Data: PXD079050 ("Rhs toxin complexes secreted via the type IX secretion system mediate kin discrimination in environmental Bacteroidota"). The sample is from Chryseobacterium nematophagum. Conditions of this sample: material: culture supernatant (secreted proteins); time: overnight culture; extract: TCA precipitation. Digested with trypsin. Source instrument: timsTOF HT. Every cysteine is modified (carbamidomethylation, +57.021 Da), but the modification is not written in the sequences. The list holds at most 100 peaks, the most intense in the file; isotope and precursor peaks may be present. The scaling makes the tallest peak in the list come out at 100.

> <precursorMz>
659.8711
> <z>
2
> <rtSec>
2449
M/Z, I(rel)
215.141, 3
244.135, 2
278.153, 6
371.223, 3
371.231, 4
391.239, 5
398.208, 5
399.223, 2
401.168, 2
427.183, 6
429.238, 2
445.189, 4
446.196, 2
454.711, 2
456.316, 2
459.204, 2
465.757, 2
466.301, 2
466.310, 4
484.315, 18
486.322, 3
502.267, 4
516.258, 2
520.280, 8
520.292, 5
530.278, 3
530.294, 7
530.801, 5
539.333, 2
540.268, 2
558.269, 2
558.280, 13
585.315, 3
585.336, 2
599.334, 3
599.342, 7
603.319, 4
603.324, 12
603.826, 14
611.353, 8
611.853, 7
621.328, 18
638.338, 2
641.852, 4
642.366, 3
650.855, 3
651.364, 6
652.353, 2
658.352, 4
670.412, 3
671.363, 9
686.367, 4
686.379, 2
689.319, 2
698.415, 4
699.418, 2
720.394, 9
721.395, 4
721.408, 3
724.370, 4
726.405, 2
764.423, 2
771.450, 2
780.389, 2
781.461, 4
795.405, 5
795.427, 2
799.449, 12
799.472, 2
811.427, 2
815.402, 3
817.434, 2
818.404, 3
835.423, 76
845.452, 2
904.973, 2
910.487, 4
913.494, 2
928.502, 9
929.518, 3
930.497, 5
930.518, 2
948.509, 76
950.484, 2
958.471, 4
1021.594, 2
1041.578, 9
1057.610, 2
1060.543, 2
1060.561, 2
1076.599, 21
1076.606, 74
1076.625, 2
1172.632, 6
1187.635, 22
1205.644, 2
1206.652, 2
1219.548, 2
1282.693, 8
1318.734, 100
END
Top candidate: LEKIDVTELMK, almost certain
Mods: none
Formula: C58H103N13O19S
Mass error: +4.7 ppm
Backbone bonds with an ion: 10 of 10
From protein: Insulinase family protein (D1632_00705, A0A3M7LG34)
Location: 703-713
Neutral mass: 1317.728 Da
Order not shown by the fragments: none
Annotation:
215.14	a2
278.15	y2
371.23	b3
391.24	y3
429.24	internal IDVT
456.32	a4
465.76	y8-H2O++
466.30	b4-H2O
484.32	b4
502.27	y4-H2O
520.28	y4
530.29	y9-NH3++
530.80	y9-NH3++ isotope
599.34	b5
603.32	y5-H2O
603.32	y10++
603.83	y10++ isotope
621.33	y5
650.86	parent-H2O++
651.36	parent-NH3++
670.41	a6
698.42	b6
699.42	b6 isotope
720.39	y6
721.40	y6 isotope
781.46	b7-H2O
799.45	b7
818.40	y7-NH3
835.42	y7
910.49	b8-H2O
928.50	b8
930.50	y8-H2O
948.51	y8
1041.58	b9
1076.60	y9
1172.63	b10
1187.64	y10-H2O
1205.64	y10
1206.65	y10 isotope
1318.73	parent